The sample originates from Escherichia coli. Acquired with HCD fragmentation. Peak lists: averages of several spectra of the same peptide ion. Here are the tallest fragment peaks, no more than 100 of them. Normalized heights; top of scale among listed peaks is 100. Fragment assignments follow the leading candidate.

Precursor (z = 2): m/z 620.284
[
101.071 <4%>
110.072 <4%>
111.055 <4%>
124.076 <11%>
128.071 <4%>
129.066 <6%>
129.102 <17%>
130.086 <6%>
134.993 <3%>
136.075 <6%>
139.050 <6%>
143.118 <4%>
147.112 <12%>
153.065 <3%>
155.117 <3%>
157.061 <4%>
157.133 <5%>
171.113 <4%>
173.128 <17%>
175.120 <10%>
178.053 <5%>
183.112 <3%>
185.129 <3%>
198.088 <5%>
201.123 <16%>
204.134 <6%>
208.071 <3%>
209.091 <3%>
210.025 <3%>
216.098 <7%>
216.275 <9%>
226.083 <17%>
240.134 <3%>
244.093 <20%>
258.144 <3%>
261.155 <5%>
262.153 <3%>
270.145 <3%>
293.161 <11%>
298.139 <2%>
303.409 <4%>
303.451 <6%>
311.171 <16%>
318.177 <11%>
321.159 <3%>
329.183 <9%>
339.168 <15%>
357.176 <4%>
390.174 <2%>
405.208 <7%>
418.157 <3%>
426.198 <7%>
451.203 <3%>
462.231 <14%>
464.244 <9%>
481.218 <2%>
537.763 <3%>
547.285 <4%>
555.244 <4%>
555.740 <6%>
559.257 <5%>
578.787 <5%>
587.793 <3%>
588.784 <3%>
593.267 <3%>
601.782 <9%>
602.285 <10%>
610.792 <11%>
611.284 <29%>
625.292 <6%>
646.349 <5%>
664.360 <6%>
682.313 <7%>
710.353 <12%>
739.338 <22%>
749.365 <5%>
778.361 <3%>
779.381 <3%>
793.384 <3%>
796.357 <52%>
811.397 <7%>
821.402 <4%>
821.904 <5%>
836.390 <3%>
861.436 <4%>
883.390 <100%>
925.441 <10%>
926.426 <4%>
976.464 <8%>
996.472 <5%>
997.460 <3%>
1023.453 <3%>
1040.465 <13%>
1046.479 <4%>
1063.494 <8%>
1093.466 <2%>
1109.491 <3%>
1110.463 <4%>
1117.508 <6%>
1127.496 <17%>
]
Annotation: 147.112: y1 +K, 204.134: y2 +G, 261.155: y3 +G, 318.177: y4 +G, 405.208: y5 +S, 462.231: y6 +G, 625.292: y7 +Y, 682.313: y8 +G, 739.338: y9 +G, 796.357: y10 +G, 883.390: y11 +S, 996.472: y12 +I, 244.093: b3 +GGS(ac), 357.176: b4 +I, 1093.466: b14, 129.102: y1-H2O, 130.086: y1-NH3, 390.174: y10-NH3++, 226.083: b3-H2O, 339.168: b4-H2O, 426.198: b5-H2O, 216.098: a3, 329.183: a4, 611.284: precursor-H2O++, 173.128: internal IS-CO, 183.112: internal IS-H2O, 201.123: internal IS, 240.134: internal ISG-H2O, 258.144: internal ISG, 136.075: imm(Y), 997.460: y12 iso1
Suggested sequence: GGS(ac)ISGGGYGSGGGK (confidence 99%)
Modifications: acetylation on S3
Molecular formula: C50H78N16O21
Monoisotopic mass: 1238.5527 Da
Explained intensity: 54%
Cleavages seen: 12 of 14